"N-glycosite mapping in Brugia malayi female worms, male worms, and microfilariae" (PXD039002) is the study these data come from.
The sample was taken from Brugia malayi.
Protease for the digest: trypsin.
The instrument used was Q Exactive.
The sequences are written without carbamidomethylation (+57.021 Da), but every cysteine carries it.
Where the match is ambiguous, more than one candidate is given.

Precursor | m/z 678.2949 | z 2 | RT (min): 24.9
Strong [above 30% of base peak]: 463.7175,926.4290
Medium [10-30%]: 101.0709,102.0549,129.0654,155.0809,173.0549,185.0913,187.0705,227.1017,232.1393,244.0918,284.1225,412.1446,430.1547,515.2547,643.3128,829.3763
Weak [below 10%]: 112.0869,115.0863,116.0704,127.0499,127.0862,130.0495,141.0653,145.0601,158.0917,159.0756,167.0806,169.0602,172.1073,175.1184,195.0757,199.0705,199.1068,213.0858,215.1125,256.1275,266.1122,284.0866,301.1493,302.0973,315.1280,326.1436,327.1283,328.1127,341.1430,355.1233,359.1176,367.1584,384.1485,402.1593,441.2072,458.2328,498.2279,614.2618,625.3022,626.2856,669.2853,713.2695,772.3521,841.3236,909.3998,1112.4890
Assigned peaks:
* 175.12 = y1 +R
* 232.14 = y2 +G
* 458.23 = y4 +PE
* 515.25 = y5 +G
* 643.31 = y6 +Q
* 772.35 = y7 +E
* 829.38 = y8 +G
* 926.43 = y9 +P
* 463.72 = y9²⁺
* 1112.49 = y11 +GE
* 614.26 = y12²⁺ +D
* 129.07 = b2 +GA
* 244.09 = b3 +D
* 430.15 = b5 +GE
* 713.27 = b8 +PGE
* 841.32 = b9 +Q
* 158.09 = y1-NH3
* 215.11 = y2-NH3
* 441.21 = y4-NH3
* 498.23 = y5-NH3
* 625.30 = y6-H2O
* 626.29 = y6-NH3
* 909.40 = y9-NH3
* 412.14 = b5-H2O
* 101.07 = a2
* 402.16 = a5
* 669.29 = p-H2O²⁺
* 127.09 = internal-PG-CO
* 145.06 = internal-DG-CO
* 155.08 = internal-PG
* 159.08 = internal-AD-CO
* 173.05 = internal-DG
* 187.07 = internal-AD
* 199.11 = internal-EP-CO
* 227.10 = internal-EP
* 266.11 = internal-GEP-H2O
* 284.09 = internal-DGE-H2O
* 284.12 = internal-GEP
* 302.10 = internal-DGE
* 315.13 = internal-GEQ
* 341.14 = internal-GEPG
* 102.05 = E immonium
* 112.09 = R-NH3 immonium
First choice: GADGEPGEQGPEGR [secure]
Modifications: none
Chemical formula: C53H82N18O24
Theoretical neutral mass: 1354.5749 Da
Cleavages seen: 10 of 13
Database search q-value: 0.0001
From protein: Bm2854 (Bm2854, A0A0K0J7S1)
Location: 237-250
Precursor neutral mass: 1354.575 Da
Order not fixed by the main ion series: G1-A2, G4-E5, P11-E12